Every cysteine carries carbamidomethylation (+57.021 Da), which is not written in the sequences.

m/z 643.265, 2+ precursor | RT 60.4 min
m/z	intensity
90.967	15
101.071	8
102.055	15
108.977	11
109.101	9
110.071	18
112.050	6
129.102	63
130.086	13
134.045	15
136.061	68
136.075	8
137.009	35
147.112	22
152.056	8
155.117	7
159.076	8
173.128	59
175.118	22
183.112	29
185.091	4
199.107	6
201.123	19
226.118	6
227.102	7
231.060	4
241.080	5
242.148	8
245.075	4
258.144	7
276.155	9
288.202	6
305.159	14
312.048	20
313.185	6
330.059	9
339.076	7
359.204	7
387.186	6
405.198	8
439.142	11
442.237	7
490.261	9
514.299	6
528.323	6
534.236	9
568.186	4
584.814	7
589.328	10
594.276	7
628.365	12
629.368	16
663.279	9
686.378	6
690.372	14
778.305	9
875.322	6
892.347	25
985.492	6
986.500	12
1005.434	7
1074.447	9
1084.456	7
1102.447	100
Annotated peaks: 147.11 [y1], 276.16 [y2], 405.20 [y3], 534.24 [y4], 663.28 [y5], 778.31 [y6], 892.35 [y7], 1005.43 [y8], 129.10 [y1-H2O], 130.09 [y1-NH3], 258.14 [y2-H2O], 387.19 [y3-H2O], 875.32 [y7-NH3], 1074.45 [y9-H3PO4], 183.11 [b2-H3PO4], 594.28 [parent-H3PO4++], 102.06 [imm E]
Top hit: IS(+79.97)LNDEEEEK [0.99]
Modifications: phosphorylation on S2
Elemental formula: C49H81N12O26P
Calculated mass: 1284.5123 Da
Explained intensity: 28%
Bonds covered: 8 of 9
Source protein: Adhesion G protein-coupled receptor B3 (Adgrb3, D4A831)
Residues: 1219-1228
Protein's organism: Rattus norvegicus
Observed mass: 1284.515 Da
Residues the ladder does not order: I1-S2

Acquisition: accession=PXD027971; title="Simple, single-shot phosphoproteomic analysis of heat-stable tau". Species listed for the study: Macaca mulatta and Rattus norvegicus. The digestion used trypsin. The experiment used Q Exactive as its mass spectrometer.